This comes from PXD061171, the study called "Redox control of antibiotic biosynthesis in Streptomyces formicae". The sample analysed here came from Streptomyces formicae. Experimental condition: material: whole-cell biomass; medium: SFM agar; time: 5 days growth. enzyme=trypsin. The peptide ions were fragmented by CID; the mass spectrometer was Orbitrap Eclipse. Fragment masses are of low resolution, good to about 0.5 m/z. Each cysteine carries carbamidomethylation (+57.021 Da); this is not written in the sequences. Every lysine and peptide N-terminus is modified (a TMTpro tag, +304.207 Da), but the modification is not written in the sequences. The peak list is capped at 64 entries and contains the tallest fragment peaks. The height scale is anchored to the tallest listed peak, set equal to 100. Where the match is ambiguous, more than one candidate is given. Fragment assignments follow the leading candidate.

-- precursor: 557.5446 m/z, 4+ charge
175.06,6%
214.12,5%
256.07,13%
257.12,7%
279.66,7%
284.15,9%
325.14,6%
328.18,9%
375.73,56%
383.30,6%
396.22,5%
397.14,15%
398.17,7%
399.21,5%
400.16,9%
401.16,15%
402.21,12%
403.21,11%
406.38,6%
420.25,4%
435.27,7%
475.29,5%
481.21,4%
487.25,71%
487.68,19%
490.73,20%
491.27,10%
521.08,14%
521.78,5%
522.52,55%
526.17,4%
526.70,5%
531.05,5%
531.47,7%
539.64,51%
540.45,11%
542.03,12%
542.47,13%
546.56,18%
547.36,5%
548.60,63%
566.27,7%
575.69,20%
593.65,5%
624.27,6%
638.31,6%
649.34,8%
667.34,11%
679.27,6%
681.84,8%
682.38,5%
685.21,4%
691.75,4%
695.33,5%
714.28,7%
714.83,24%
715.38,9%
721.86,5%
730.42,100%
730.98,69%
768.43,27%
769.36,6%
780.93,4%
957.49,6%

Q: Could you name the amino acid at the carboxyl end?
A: R (arginine).

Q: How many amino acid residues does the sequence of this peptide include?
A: Peptide length = 18 residues.

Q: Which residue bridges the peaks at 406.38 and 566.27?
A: For a gap of 159.89, the match is cysteine (C) with carbamidomethylation, with residue mass 160.03.

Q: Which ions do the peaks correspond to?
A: {"175.06": "y1", "256.07": "y2-H2O", "397.14": "y11+++", "406.38": "b1", "487.25": "y14+++", "490.73": "y9++", "521.08": "y15+++", "566.27": "b2", "624.27": "b9++", "638.31": "y12++", "649.34": "b3-H2O", "667.34": "b3", "681.84": "y13++", "715.38": "y6", "730.42": "y14++", "768.43": "b4", "769.36": "b4 iso1", "780.93": "y15++"}

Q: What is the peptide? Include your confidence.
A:
- TCTTPSSAHPAPTRPSVR [99%]

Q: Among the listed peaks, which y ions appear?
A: y1, y6, y9, y11, y12, y13, y14 and y15.

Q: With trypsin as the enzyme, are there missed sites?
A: No, none.